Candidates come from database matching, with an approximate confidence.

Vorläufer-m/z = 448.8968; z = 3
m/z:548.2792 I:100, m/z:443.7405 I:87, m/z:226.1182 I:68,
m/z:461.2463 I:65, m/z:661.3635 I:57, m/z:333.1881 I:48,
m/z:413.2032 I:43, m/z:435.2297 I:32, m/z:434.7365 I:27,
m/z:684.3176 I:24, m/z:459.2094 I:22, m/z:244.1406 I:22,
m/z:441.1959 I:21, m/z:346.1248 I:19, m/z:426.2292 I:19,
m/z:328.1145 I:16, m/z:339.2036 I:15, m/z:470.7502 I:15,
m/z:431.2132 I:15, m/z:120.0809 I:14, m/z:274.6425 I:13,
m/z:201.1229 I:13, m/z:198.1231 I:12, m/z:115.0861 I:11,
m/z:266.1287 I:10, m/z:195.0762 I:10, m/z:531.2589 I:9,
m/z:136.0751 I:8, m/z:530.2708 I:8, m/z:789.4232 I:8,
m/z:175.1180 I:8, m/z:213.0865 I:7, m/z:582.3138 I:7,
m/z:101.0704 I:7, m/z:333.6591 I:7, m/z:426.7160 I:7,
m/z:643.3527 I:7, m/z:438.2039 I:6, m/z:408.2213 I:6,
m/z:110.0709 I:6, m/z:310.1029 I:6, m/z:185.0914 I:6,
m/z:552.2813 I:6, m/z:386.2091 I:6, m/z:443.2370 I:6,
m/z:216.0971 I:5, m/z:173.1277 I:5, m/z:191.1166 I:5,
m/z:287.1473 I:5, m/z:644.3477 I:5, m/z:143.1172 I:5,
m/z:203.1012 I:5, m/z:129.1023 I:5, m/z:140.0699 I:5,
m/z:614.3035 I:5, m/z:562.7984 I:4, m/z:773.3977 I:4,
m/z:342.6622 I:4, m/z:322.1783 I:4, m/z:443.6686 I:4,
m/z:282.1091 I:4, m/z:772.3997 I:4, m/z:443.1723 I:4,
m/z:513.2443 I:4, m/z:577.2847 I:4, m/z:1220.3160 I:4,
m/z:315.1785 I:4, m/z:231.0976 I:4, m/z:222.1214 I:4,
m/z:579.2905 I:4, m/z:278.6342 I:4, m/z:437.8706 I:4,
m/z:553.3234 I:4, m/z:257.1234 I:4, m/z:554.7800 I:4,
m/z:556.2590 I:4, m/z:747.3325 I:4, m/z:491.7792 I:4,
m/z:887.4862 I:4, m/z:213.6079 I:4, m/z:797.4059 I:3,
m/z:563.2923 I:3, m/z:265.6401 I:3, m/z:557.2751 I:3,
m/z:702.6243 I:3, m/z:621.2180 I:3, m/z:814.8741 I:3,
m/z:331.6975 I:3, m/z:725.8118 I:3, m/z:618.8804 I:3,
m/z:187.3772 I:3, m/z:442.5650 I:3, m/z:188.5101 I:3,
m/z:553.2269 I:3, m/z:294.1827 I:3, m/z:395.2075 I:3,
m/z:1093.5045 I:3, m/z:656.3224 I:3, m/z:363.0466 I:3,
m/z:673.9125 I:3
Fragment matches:
- y1 +R, 175.1180
- y3 +AS, 333.1881
- y4 +Q, 461.2463
- y5 +S, 548.2792
- y5^2+, 274.6425
- y6 +L, 661.3635
- y7 +Q, 789.4232
- y8^2+ +P, 443.7405
- b2 +ET, 231.0976
- b3 +D, 346.1248
- b4 +I, 459.2094
- b5 +P, 556.2590
- b6 +Q, 684.3176
- b7 +L, 797.4059
- y2-H2O, 244.1406
- y3-H2O, 315.1785
- y4-H2O, 443.2370
- y4-H2O^2+, 222.1214
- y5-H2O, 530.2708
- y5-NH3, 531.2589
- y5-H2O^2+, 265.6401
- y5-NH3^2+, 266.1287
- y6-H2O, 643.3527
- y6-H2O^2+, 322.1783
- y7-NH3, 772.3997
- y7-H2O^2+, 386.2091
- y8-H2O^2+, 434.7365
- y8-NH3^2+, 435.2297
- b2-H2O, 213.0865
- b3-H2O, 328.1145
- b4-H2O, 441.1959
- a2, 203.1012
- a4, 431.2132
- a6, 656.3224
- internal-LS-CO, 173.1277
- internal-PQ-CO, 198.1231
- internal-LS, 201.1229
- internal-SQ, 216.0971
- internal-PQ, 226.1182
- internal-IPQ, 339.2036
- immonium Q, 101.0704
First choice: ETDIPQLSQASR
Conf.: 99%
Mods: none
Calculated monoisotopic mass: 1343.6681 Da
Explained intensity: 70%
Precursor neutral mass: 1343.669 Da
Order taken from the database: E1-T2, A10-S11

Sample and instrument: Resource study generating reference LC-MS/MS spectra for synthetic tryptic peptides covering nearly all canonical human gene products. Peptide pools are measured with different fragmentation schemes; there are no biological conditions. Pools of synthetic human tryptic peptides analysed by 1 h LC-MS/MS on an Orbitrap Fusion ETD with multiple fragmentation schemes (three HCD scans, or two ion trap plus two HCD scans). Recorded for this sample: run type: standard. Dissociation method: HCD. Source: synthetic peptides.